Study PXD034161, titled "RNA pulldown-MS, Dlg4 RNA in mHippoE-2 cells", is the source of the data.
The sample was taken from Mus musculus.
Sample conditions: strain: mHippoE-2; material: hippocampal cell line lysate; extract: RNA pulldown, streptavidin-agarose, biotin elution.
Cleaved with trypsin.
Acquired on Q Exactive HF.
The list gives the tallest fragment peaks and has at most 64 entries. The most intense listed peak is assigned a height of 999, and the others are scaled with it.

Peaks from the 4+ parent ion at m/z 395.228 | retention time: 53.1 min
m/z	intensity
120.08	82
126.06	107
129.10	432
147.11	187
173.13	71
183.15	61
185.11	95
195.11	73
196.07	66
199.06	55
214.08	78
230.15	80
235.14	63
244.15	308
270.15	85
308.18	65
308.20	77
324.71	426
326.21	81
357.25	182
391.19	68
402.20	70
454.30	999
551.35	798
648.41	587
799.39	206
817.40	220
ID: TKN(deam)GIAGSSLPPPPIK
Estimated confidence: fairly confident
Alternative assignments: none found
Chemical formula: C71H120N18O22
Share of listed intensity explained: 77%
Backbone bonds with an ion: 8 of 15
Protein: YTH domain-containing family protein 2 (Ythdf2, Q91YT7)
Taxon: Mus musculus
Marked peaks:
120.08	82	?
126.06	107	?
129.10	432	y1-H2O
147.11	187	y1
173.13	71	?
183.15	61	?
185.11	95	?
195.11	73	int. PP
196.07	66	?
199.06	55	?
214.08	78	?
230.15	80	b2
235.14	63	?
244.15	308	?
270.15	85	?
308.18	65	?
308.20	77	int. LPP
324.71	426	y6²⁺
326.21	81	?
357.25	182	y3
391.19	68	?
402.20	70	b4
454.30	999	y4
551.35	798	y5
648.41	587	y6
799.39	206	b9-H2O
817.40	220	b9